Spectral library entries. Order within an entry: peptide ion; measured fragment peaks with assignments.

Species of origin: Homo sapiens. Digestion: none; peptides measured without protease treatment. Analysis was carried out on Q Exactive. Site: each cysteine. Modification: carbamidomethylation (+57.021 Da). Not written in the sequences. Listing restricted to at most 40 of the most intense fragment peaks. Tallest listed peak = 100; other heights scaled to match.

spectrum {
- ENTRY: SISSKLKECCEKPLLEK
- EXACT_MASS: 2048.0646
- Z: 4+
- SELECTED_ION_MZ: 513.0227
|mass|height|annotation|
|-----|-----|-----|
|102.0553|5.1|Imm-E|
|110.0715|4.8||
|120.0809|9.6||
|129.0659|2.3||
|129.1023|32.7|y1-H2O+|
|130.0500|2.5||
|130.0863|3.3|y1-NH3+|
|136.0754|5.5||
|147.1126|4.5|y1+|
|148.0602|2.3||
|173.1282|37.6|a2+|
|187.1440|2.5||
|201.1230|6.4|b2+|
|240.1339|2.1||
|249.1237|1.9||
|558.9629|2.1|y13+++|
|599.3823|2.3|y5+|
|606.3251|2.0||
|616.9899|2.9|y15+++|
|633.3585|2.9||
|773.9038|4.4|y12++|
|774.3960|2.4||
|851.9376|1.9||
|956.5715|2.7||
|1016.5424|3.2|y8+|
|1024.0554|11.3||
|1024.5636|21.1||
|1274.6652|5.4||
|1305.6179|2.4|y10+|
|1373.7336|2.3||
|1433.7045|6.9|y11+|
|1574.7887|1.8||
|1674.8739|3.5|y13+|
|1675.8770|6.7|y13+ iso1|
|1703.8473|3.4||
|1761.9185|4.5|y14+|
|1771.0266|5.4||
|1831.9438|7.0|y15-NH3+|
|1848.9540|100.0|y15+|
|2029.1022|7.6||
}
Match probability: 99%

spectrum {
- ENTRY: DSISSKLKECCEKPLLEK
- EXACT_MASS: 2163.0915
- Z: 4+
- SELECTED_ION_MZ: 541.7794
|mass|height|annotation|
|-----|-----|-----|
|101.0705|2.3||
|102.0552|3.4|Imm-E|
|110.0715|7.3||
|120.0807|7.0||
|129.1021|27.8|y1-H2O+|
|130.0498|4.3||
|130.0863|3.7|y1-NH3+|
|136.0757|6.8||
|147.1124|5.2|y1+|
|173.1284|6.2|internal SI-CO|
|175.0710|10.9|a2+|
|201.1230|3.1|internal SI|
|203.0656|6.2|b2+|
|240.1338|2.5||
|298.1389|2.4|b3-H2O+|
|311.1455|3.0||
|599.3802|5.9|y5+|
|611.3242|3.6||
|641.3267|2.2||
|738.3565|2.8||
|981.5229|2.3|y16++|
|1083.0670|7.8||
|1305.6084|2.7|y10+|
|1348.7394|2.8||
|1388.7722|6.3||
|1406.7803|5.1||
|1433.6976|6.7|y11+|
|1461.8037|2.5||
|1546.7939|8.5|y12+|
|1574.8073|2.4||
|1606.9126|2.7||
|1622.8824|4.9||
|1624.9233|75.8||
|1674.8749|8.9|y13+|
|1702.8529|3.8||
|1761.9155|11.5|y14+|
|1848.9564|100.0|y15+|
|1962.0337|46.1|y16+|
|2049.0552|9.8|y17+|
|2146.0774|16.3||
}
Match probability: 99%